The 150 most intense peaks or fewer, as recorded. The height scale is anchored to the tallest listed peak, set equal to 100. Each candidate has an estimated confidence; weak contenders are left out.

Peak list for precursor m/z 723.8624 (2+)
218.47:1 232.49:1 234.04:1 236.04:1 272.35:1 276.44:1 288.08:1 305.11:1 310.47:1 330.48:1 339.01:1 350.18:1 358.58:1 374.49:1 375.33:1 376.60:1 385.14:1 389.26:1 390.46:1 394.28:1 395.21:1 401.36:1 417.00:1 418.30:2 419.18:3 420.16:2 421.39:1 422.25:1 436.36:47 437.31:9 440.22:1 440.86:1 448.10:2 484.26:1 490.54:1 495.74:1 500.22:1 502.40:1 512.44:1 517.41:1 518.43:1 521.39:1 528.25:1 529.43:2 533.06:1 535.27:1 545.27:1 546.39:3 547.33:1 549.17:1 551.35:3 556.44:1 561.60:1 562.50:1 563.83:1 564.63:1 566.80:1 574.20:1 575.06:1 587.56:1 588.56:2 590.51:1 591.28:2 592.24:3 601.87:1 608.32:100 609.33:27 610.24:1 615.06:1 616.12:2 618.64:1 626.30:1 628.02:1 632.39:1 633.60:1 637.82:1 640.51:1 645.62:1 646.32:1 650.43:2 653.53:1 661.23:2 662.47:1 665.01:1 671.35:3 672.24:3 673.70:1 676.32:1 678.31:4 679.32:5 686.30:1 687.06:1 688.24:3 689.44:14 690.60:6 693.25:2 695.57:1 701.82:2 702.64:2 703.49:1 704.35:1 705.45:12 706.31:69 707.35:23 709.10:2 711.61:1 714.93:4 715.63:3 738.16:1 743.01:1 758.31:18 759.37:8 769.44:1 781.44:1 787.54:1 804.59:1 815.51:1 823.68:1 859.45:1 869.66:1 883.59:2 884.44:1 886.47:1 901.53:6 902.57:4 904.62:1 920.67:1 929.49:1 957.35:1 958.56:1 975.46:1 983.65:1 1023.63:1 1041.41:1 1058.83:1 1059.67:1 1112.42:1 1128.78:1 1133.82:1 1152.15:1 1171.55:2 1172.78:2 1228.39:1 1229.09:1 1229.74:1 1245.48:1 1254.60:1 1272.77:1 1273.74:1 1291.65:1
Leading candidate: (pyro)-QFMRPDQATLTR
Confidence in the match: fairly confident, 90%
Competing matches: none close
Elemental formula: C62H99N19O19S | Error: +1.2 ppm | Precursor neutral mass: 1445.710 Da | Stretches of unproven order: Q1-R4, P5-D6, Q7-R12
Explained peaks:
546.39  b4
547.33  b4+i
671.35  y6-H2O
689.44  y6
690.60  y6+i
714.93  parent-H2O^2
758.31  b6
759.37  b6+i
901.53  y8
902.57  y8+i

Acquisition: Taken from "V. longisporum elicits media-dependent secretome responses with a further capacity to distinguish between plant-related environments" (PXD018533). Sample origin: Verticillium longisporum. The study compares the secreted proteins (exoproteome) of the vascular plant pathogen Verticillium longisporum grown in different media, including non-plant media, pectin-rich simulated xylem medium and xylem sap extracted from Brassica napus. Pre-grown mycelium was shifted into each medium for four days, and supernatant proteins were analysed by gel-based label-free LC-MS/MS. Sample conditions: strain: Vl43; material: culture supernatant (exoproteome); medium: simulated xylem medium; time: 4 days in test medium after 4 days pre-culture. For digestion, trypsin was used. Instrument and fragmentation method: LTQ Orbitrap Velos, CID. MS2 resolution: low (0.5 m/z tolerance).